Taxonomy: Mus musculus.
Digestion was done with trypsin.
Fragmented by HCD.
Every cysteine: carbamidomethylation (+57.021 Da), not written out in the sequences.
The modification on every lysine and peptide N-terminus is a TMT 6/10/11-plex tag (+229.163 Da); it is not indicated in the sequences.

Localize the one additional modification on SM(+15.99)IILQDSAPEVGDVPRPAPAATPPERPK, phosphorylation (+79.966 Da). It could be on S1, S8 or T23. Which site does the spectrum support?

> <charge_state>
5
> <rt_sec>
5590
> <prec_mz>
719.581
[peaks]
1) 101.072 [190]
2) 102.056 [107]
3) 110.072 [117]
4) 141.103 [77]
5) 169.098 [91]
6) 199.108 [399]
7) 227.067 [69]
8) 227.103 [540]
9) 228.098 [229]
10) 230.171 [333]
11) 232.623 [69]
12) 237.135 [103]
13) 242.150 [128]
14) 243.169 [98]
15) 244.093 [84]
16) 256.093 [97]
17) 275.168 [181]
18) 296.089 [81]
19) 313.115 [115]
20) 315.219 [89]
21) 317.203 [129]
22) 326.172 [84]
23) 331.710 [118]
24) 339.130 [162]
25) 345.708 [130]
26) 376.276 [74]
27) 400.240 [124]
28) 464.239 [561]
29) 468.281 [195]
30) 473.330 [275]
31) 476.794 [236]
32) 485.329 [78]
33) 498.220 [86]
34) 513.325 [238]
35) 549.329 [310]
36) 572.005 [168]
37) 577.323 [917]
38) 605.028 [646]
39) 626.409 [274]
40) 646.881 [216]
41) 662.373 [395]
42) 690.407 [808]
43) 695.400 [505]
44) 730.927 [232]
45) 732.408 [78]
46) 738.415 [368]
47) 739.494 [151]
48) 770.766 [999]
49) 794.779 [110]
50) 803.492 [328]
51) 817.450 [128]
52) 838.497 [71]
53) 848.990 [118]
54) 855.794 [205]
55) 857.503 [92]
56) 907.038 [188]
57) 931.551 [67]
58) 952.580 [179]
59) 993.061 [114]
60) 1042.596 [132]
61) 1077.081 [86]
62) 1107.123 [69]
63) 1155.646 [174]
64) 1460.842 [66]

Site: S8. Peptide: SM(+15.99)IILQDS(+79.97)APEVGDVPRPAPAATPPERPK. The ion evidence from b2 at 464.239, b3 at 577.323 and b4 at 690.407 matches a modified S8 and not a modification on S1. Compatible with y15(3+) at 605.028, y18(3+) at 695.400 and y20(3+) at 770.766: S8. Not compatible: T23.

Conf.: 99%
Matched peaks: 101.072 imm(Q), 102.056 imm(E), 141.103 int AP-28, 169.098 int AP, 199.108 int TP, 227.103 int PE, 230.171 intact tag, 242.150 int LQ, 244.093 int QD, 315.219 y3(2+), 317.203 b1, 326.172 int PEV, 376.276 y1, 400.240 b2-64, 464.239 b2, 468.281 y6-17(2+), 473.330 y2, 476.794 y6(2+), 498.220 int PEVGD, 513.325 b3-64, 549.329 a3, 572.005 y14(3+), 577.323 b3, 605.028 y15(3+), 626.409 b4-64, 646.881 y10(2+), 662.373 y17(3+), 690.407 b4, 695.400 y18(3+), 730.927 y12(2+), 738.415 y19(3+), 739.494 b5-64, 770.766 y20(3+), 803.492 b5, 838.497 y5-17, 848.990 y14-17(2+), 857.503 y14(2+), 907.038 y15(2+), 931.551 b6, 952.580 y6, 993.061 y17(2+), 1042.596 y18(2+), 1107.123 y19(2+), 1155.646 y20(2+), 1460.842 y12